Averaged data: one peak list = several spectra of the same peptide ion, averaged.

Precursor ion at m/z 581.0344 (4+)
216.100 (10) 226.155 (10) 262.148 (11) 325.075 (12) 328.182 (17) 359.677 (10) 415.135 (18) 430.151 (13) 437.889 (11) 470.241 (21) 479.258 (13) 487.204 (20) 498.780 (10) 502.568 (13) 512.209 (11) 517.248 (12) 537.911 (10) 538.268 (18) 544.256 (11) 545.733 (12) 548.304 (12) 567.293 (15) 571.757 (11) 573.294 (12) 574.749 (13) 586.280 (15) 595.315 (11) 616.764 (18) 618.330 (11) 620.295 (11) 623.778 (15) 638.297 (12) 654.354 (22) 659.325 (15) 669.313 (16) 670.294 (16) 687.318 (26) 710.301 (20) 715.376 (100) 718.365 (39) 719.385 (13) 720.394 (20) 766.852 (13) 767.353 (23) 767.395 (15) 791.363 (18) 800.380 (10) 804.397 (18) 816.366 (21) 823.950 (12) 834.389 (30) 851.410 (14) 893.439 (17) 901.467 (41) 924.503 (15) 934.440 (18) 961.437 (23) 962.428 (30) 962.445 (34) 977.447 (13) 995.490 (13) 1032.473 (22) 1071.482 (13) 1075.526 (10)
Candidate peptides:
#1 KDGADVTFQLVDAGGETFSAHR, probability 0.90
Modified residues: none; Molecular formula: C100H153N29O35; Calculated mass: 2320.1084 Da; Share of listed intensity explained: 33%; Bonds covered: 10 of 21; Order not fixed by the main ion series: K1-D5, V11-D12, G14-E16, T17-F18, S19-R22
Annotation:
470.241  y4
718.365  y6
359.677  y6²⁺
961.437  y9
1032.473  y10
623.778  y12²⁺
487.204  b5
586.280  b6
687.318  b7
834.389  b8
962.445  b9
1075.526  b10
538.268  b10²⁺
669.313  b7-H2O
670.294  b7-NH3
659.325  a7
934.440  a9
328.182  int(LVD)

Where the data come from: Source species: Zea mays. Peptide fragmentation: CID.